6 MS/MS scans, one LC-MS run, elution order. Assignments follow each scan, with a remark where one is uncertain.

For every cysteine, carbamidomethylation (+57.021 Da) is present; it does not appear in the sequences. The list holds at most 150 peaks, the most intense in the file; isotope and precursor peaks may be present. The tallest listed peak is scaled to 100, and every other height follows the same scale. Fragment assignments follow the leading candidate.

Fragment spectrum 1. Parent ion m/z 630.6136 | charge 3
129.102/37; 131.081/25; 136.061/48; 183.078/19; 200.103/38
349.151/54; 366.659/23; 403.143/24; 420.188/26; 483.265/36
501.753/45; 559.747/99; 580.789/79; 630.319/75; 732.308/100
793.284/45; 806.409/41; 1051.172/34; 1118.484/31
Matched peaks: 129.10 [y1-H2O]; 131.08 [y2++]; 559.75 [b8++]; 732.31 [y12-H2O++]; 1118.48 [b8]
Top hit: S[Phospho]IKYSIWCSTEHGNK (very weak) or SIKY[Phospho]SIWCSTEHGNK (very weak)
The site of the modification is ambiguous.

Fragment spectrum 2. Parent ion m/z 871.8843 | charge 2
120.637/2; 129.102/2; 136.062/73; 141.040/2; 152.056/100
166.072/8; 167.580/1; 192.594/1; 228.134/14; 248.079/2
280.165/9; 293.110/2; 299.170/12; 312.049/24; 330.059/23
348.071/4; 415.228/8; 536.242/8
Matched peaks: 129.10 [y1-H2O]; 228.13 [b2]; 299.17 [b3]; 415.23 [y4]
Top hit: VQAYEEPSVASS[Phospho]PNGK (weak) or VQAYEEPSVAS[Phospho]SPNGK (very weak) or VQAYEEPS[Phospho]VASSPNGK (very weak)
The site of the modification is ambiguous.

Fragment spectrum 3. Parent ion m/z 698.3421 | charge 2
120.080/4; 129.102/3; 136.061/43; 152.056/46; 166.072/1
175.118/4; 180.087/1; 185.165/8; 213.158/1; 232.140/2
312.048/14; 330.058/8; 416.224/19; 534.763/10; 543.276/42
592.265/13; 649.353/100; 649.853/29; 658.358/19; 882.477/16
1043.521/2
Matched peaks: 120.08 [imm. F]; 175.12 [y1]; 185.17 [a2]; 213.16 [b2]; 232.14 [y2]; 416.22 [y4]; 543.28 [y10-H3PO4++]; 592.27 [y10++]; 649.35 [prec-H3PO4++]; 649.85 [prec-H3PO4++ isotope]; 882.48 [b8-H3PO4]
Top hit: VLPAFRES[Phospho]PSGR (strong)
Elemental formula: C58H95N18O20P
Precursor error: -0.8 ppm
Order not shown by the fragments: V1-L2, P3-S8, P9-S10

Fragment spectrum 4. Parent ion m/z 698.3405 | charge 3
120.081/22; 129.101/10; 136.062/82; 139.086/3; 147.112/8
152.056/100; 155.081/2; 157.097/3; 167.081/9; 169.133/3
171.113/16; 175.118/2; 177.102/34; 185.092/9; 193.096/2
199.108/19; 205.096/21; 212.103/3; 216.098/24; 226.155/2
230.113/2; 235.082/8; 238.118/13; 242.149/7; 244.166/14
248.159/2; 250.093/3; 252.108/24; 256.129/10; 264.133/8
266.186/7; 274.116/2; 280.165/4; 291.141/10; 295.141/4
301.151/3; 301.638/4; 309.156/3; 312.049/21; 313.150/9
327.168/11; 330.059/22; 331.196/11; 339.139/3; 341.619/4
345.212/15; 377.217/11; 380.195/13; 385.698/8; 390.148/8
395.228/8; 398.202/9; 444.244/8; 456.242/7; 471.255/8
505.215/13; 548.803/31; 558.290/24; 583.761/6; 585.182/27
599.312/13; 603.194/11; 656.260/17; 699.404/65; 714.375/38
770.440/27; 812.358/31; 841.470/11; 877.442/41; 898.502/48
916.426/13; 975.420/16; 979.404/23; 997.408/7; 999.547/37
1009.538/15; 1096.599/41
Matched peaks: 129.10 [y1-H2O]; 147.11 [y1]; 157.10 [y3-H2O++]; 212.10 [int TGA-H2O]; 226.16 [y2-H2O]; 230.11 [int TGA]; 235.08 [b2-NH3]; 238.12 [int PTG-H2O]; 244.17 [y2]; 252.11 [b2]; 256.13 [int PTG]; 301.15 [int TGAA]; 301.64 [b6-H3PO4++]; 327.17 [int PTGA]; 331.20 [y3]; 339.14 [b3]; 341.62 [b6-H2O++]; 377.22 [y8-NH3++]; 390.15 [b7-H2O++]; 395.23 [int PPVT]; 398.20 [int PTGAA]; 456.24 [int PSLAS]; 505.22 [b5-H3PO4]; 548.80 [y12++]; 585.18 [b5-H2O]; 603.19 [b5]; 770.44 [y8]; 841.47 [y9]; 898.50 [y10]; 916.43 [b19-H2O++]; 979.40 [b9-H2O]; 997.41 [b9]; 999.55 [y11]; 1096.60 [y12]
Top hit: NHSPS[Phospho]PPVTPTGAAPSLASPK (weak) or NHS[Phospho]PSPPVTPTGAAPSLASPK (very weak)
The site of the modification is ambiguous.

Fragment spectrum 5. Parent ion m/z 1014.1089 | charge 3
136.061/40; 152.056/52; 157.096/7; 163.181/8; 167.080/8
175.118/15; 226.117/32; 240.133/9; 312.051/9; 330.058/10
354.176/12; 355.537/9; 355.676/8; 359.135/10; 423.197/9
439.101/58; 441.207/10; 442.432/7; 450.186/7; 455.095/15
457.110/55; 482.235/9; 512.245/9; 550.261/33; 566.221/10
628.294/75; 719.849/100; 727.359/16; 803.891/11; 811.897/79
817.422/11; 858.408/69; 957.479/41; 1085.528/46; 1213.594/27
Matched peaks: 157.10 [int VG]; 175.12 [y1]; 226.12 [int PQ]; 354.18 [int PQQ]; 355.68 [y6-NH3++]; 441.21 [int SPQQ]; 482.24 [int PQQQ]; 628.29 [y5]; 719.85 [y12++]; 727.36 [y6]; 811.90 [y14++]; 858.41 [y7]; 957.48 [y8]; 1085.53 [y9]; 1213.59 [y10]
Top hit: SGSSGPETFNVGS[Phospho]MPSPQQQVMVGQMHR (very weak) or SGSS[Phospho]GPETFNVGSMPSPQQQVMVGQMHR (very weak) or SGS[Phospho]SGPETFNVGSMPSPQQQVMVGQMHR (very weak) or S[Phospho]GSSGPETFNVGSMPSPQQQVMVGQMHR (very weak)
The site of the modification is ambiguous.

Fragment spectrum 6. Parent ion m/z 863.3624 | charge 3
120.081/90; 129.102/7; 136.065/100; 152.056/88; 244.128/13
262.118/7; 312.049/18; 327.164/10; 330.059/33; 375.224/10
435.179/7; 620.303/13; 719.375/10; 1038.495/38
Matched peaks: 120.08 [imm. F]; 129.10 [y1-H2O]; 375.22 [y3]; 620.30 [y5]; 719.38 [y6]; 1038.50 [y9]
Top hit: IMQS[Phospho]SSEVGYDAMAGDFVNMVEK (very weak) or IMQSS[Phospho]SEVGYDAMAGDFVNMVEK (very weak) or IMQSSS[Phospho]EVGYDAMAGDFVNMVEK (very weak) or IMQSSSEVGY[Phospho]DAMAGDFVNMVEK (very weak)
The site of the modification is ambiguous.

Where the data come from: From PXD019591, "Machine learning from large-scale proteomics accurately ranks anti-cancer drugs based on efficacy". Source species: Homo sapiens. Proteomic and phosphoproteomic profiling of a panel of AML, esophageal and hepatocellular carcinoma cell lines, each grown in three independent cultures, to train a machine learning model that ranks anti-cancer drugs by efficacy. Runs are basal profiles without drug treatment. Sample details: material: cancer cell line. Enzymatic digestion was performed using trypsin. What were the spectra measured on? Q Exactive Plus.